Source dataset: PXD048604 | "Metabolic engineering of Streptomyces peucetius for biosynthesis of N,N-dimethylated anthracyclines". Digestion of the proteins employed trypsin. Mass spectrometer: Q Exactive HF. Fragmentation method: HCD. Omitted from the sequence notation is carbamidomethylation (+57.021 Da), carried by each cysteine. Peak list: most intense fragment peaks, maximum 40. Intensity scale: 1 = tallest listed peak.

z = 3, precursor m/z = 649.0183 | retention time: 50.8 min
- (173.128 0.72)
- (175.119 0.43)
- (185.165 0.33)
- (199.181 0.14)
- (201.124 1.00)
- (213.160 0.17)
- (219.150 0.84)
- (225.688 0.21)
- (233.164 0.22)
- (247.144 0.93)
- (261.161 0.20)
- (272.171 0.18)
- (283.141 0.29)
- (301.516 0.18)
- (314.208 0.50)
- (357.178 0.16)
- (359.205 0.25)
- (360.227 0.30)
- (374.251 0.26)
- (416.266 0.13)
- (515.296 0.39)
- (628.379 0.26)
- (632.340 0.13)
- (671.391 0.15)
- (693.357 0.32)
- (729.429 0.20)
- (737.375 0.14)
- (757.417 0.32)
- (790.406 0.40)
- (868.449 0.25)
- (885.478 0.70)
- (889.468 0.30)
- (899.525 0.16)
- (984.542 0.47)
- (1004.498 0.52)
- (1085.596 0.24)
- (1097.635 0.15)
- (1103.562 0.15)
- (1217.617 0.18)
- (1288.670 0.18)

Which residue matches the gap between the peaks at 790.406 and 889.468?
For a gap of 99.062, the match is valine (V), with residue mass 99.068.

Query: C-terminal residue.
R, that is, arginine.

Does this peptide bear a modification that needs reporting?
No modifications to list.

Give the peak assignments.
- y1, 175.12
- y3, 374.25
- y7, 790.41
- y8, 889.47
- y9, 1004.50
- y10, 1103.56
- y11, 1217.62
- y12, 1288.67
- y13²⁺, 693.36
- b2, 247.14
- b3, 360.23
- a2, 219.15
- internal PAN, 283.14

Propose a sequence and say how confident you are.
VFLLSPANVDVTAEDKAR [0.99]
Probably mixed in: SLLVQELGVSPR, 2+, precursor 649.38. Ions: b2 201.12, y2 272.17, b3 314.21, y3 359.21, y5 515.30, y6 628.38, y7 757.42, y8 885.48, y9 984.54, y10 1097.64